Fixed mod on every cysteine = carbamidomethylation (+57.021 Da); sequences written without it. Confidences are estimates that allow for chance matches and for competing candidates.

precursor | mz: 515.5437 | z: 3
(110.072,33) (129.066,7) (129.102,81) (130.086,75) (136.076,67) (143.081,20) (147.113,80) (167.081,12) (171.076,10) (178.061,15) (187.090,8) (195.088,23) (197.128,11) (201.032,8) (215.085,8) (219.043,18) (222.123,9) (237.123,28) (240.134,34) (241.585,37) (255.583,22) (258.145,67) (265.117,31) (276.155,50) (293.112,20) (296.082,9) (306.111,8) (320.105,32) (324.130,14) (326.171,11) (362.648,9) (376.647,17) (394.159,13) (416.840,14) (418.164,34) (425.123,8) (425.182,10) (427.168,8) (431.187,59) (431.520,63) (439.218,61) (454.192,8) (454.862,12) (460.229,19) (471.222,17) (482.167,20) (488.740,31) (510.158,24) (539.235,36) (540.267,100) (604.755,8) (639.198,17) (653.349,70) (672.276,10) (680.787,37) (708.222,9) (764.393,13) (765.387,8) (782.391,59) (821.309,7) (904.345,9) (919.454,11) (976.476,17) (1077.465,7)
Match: CTM(+15.99)CGHELTYEK
Estimated confidence: 0.99
Next best: none found
Modifications: oxidation on M3
Matched intensity: 56%
Bond coverage: 8 of 11
Taxon: Homo sapiens
Neutral mass: 1543.609 Da
Peaks accounted for: 110.07 [Imm-H], 129.10 [y1-H2O+], 130.09 [y1-NH3+], 136.08 [Imm-Y], 147.11 [y1+], 195.09 [int. GH], 237.12 [int. TY-CO], 258.15 [y2-H2O+], 265.12 [int. TY], 276.16 [y2+], 293.11 [int. YE], 324.13 [int. GHE], 394.16 [int. TYE], 439.22 [y3+], 460.23 [y7++], 488.74 [y8++], 540.27 [y4+], 653.35 [y5+], 782.39 [y6+], 919.45 [y7+], 976.48 [y8+]

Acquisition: Sample organism: Homo sapiens. The fragmentation method was HCD.